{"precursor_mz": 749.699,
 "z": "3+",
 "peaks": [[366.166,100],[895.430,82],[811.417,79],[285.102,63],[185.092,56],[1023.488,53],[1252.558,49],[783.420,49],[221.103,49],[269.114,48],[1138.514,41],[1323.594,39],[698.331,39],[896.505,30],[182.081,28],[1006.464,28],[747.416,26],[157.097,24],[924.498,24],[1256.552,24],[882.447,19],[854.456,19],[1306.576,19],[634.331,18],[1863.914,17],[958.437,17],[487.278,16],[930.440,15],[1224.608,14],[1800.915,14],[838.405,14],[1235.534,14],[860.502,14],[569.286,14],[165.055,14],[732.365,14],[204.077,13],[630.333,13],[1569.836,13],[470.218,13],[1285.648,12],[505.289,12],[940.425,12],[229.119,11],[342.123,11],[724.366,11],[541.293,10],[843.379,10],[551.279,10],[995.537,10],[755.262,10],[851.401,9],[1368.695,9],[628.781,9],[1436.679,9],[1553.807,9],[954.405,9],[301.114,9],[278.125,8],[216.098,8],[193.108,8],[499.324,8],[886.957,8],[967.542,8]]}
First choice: M[+15.9949]HGKVEIIANDQGNRTTPSY [98%]
Formula: C94H151N29O33S
Intensity explained: 79%
Cleavages seen: 16 of 19
Order not fixed by the main ion series: M1-H2, R15-T17
Fragment annotation:
157.097: PS-CO internal
182.081: y1
185.092: PS internal
221.103: b2-CH4SO
229.119: VE internal
269.114: y2
278.125: b3-CH4SO
285.102: b2
301.114: AND internal
342.123: b3
366.166: y3
470.218: b4
505.289: b5-CH4SO
541.293: a5
551.279: b5-H2O
569.286: b5
634.331: b6-CH4SO
698.331: b6
724.366: y6
747.416: b7-CH4SO
783.420: a7
811.417: b7
838.405: y7
860.502: b8-CH4SO
895.430: y8
896.505: a8
924.498: b8
967.542: a9
995.537: b9
1006.464: y9-NH3
1023.488: y9
1138.514: y10
1224.608: b11
1235.534: y11-NH3
1252.558: y11
1306.576: y12-NH3
1323.594: y12
1436.679: y13
1863.914: b17-H2O

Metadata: Sample origin: Caenorhabditis elegans. Recorded for this sample: strain: syp-4::ha(ie29); gfp::cosa-1(meIs8); genotype: HA-tagged SYP-4, GFP-tagged COSA-1; material: meiotic nuclei from germline; time: young adult (48 hours after L1); medium: peptone-enriched nematode growth medium with E. coli OP50; treatment: bait: anti-HA antibody (SYP-4::HA); extract: anti-HA immunoprecipitation, in-gel digestion. Digested with chymotrypsin.